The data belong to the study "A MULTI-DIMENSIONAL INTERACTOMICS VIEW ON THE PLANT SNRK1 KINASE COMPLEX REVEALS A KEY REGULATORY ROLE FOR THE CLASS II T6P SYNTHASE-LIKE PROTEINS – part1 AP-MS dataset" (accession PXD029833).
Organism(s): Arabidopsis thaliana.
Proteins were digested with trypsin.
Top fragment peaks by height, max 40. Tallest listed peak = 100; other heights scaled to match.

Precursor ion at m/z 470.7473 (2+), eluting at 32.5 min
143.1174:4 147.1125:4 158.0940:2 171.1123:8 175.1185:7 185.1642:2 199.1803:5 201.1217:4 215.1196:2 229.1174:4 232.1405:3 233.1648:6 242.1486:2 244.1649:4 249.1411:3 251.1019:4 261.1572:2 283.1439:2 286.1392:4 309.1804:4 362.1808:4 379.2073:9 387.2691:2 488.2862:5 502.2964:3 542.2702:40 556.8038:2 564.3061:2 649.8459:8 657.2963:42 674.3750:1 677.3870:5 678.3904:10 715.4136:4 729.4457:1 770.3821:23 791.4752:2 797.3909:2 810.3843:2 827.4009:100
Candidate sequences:
#1 IGLDYFGR (0.99)
Modifications: none; Molecular formula: C44H65N11O12; Error: -1.5 ppm; Bond coverage: 7 of 7; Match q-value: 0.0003; Precursor neutral mass: 939.480 Da
Assignments: 143.12 -> a2 | 158.09 -> y1-NH3 | 171.11 -> b2 | 175.12 -> y1 | 201.12 -> internal LD-CO | 229.12 -> internal LD | 232.14 -> y2 | 286.14 -> internal GLD | 362.18 -> y3-NH3 | 379.21 -> y3 | 542.27 -> y4 | 657.30 -> y5 | 770.38 -> y6 | 827.40 -> y7